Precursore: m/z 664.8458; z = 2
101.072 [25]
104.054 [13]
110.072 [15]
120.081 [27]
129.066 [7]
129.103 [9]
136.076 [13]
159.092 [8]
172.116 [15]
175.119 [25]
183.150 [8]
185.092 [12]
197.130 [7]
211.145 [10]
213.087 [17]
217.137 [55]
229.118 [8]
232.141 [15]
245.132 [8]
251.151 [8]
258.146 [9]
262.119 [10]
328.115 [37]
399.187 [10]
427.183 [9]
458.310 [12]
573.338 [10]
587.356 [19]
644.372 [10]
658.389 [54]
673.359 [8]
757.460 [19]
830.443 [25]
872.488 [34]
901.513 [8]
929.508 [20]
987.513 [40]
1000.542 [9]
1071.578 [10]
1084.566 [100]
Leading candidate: MLPDDVAEAVLR
Confidence in the match: high, 99%
Elemental formula: C57H97N15O19S
Monoisotopic mass: 1327.6806 Da
Backbone bonds with an ion: 8 of 11
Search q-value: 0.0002
Taxon: Streptomyces rimosus
Annotated peaks: 104.054 -> imm. M, 175.119 -> y1, 183.150 -> LP-28 internal, 185.092 -> PD-28 internal, 211.145 -> LP internal, 213.087 -> PD internal, 217.137 -> a2, 245.132 -> b2, 328.115 -> PDD internal, 427.183 -> PDDV internal, 458.310 -> y4, 587.356 -> y5, 658.389 -> y6, 757.460 -> y7, 872.488 -> y8, 987.513 -> y9, 1084.566 -> y10

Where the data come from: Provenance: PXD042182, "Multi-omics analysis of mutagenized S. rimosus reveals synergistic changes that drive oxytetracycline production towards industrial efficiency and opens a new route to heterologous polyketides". The sample derives from Streptomyces rimosus subsp. rimosus. Conditions of this sample: material: cells. The protease used was trypsin. Data were collected on Q Exactive HF. Note that fragments of known charge are reported as if singly charged.